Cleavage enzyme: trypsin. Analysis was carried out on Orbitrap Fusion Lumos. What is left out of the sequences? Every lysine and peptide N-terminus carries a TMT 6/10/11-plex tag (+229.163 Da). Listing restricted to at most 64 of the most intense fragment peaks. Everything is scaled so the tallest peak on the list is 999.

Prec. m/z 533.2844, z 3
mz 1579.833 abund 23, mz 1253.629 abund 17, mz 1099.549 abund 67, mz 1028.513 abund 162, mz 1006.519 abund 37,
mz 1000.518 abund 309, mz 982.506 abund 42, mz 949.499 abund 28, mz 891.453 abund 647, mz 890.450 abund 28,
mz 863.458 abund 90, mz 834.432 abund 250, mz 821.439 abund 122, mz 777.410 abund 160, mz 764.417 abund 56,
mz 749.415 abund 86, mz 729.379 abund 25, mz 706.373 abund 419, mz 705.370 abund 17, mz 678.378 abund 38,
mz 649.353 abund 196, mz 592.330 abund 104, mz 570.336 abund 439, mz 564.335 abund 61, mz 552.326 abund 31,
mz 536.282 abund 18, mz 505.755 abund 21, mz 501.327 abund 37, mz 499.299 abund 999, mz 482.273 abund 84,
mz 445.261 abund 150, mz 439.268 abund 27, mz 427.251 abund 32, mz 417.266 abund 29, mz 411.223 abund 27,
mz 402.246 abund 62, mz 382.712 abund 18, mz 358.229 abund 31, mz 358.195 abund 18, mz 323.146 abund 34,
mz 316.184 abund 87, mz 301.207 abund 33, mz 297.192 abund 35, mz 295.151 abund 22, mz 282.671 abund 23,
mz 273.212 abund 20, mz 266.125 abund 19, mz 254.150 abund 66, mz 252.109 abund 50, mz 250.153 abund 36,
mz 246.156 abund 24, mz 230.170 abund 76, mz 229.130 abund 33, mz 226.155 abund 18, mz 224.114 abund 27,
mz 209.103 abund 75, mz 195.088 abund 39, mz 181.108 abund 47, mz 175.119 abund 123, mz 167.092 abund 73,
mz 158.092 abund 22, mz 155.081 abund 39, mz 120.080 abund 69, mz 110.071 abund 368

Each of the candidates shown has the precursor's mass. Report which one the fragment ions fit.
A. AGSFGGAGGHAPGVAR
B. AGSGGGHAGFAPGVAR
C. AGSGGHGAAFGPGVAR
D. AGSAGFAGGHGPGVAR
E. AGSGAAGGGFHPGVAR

The answer is AGSFGGAGGHAPGVAR, option A. Matched b and y fragment ions: 24 for A, 13 for B, 10 for C, 10 for D and 10 for E.

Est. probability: 0.99
Identified fragments: y1+ = 175.119, y2+ = 246.156, y4+ = 402.246, y5+ = 499.299, y5++ = 250.153, y6+ = 570.336, y8+ = 764.417, y8++ = 382.712, y9+ = 821.439, y9++ = 411.223, y11+ = 949.499, y12+ = 1006.519, b1+ = 301.207, b2+ = 358.229, b3+ = 445.261, b4+ = 592.330, b5+ = 649.353, b6+ = 706.373, b7+ = 777.410, b8+ = 834.432, b9+ = 891.453, b10+ = 1028.513, b11+ = 1099.549, b13+ = 1253.629, y1-NH3+ = 158.092, y2-NH3+ = 229.130, y5-NH3+ = 482.273, b3-H2O+ = 427.251, b10-H2O++ = 505.755, a1+ = 273.212, a3+ = 417.266, a4+ = 564.335, a6+ = 678.378, a7+ = 749.415, a9+ = 863.458, a10+ = 1000.518, internal PG = 155.081, internal GH-CO = 167.092, internal HA-CO = 181.108, internal GH = 195.088, internal HA = 209.103, internal GGH = 252.109, internal PGV = 254.150, internal GHA = 266.125, internal AGGH = 323.146, imm(H) = 110.071, imm(F) = 120.080, cleaved tag = 230.170